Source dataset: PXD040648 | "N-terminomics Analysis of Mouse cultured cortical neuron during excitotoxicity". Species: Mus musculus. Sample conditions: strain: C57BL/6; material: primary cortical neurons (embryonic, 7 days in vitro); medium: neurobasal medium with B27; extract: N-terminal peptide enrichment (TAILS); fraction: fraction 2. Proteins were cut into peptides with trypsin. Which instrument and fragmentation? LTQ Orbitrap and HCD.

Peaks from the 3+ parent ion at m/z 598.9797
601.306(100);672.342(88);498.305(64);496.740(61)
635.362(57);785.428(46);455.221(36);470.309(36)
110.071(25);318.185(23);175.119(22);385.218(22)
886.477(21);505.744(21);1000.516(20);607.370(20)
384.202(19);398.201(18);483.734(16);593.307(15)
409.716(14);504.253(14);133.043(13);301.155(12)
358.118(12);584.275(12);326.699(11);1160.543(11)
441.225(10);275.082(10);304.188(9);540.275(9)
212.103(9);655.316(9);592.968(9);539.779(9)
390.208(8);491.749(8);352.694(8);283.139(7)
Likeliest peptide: (+28.03)-KNNIHC(+57.02)NTIAPNAGSR
Probability: 90%
Next best: n/a
Mods: dimethylation on the N-terminus and carbamidomethylation on C6
Formula: C73H123N27O24S
Theoretical neutral mass: 1793.8955 Da
Precursor error: +12.1 ppm
Matched intensity: 86%
Cleavages seen: 11 of 15
Source protein: Peroxisomal multifunctional enzyme type 2 (Hsd17b4, P51660)
Protein's organism: Mus musculus
Precursor neutral mass: 1793.917 Da
Labelled peaks: 110.071 immonium H | 133.043 immonium C(cam) | 175.119 y1 | 212.103 internal PN | 275.082 internal C(+57.02)N | 283.139 internal APN | 301.155 y6^2+ | 318.185 b5^2+ | 385.218 b3 | 390.208 y4 | 398.201 b6^2+ | 455.221 b7^2+ | 470.309 a4 | 496.740 b8-18^2+ | 498.305 b4 | 504.253 y5 | 505.744 b8^2+ | 584.275 y6-17 | 592.968 precursor-18^3+ | 593.307 precursor-18^3+ 13C | 601.306 y6 | 607.370 a5 | 635.362 b5 | 655.316 y7-17 | 672.342 y7 | 785.428 y8 | 886.477 y9 | 1000.516 y10 | 1160.543 y11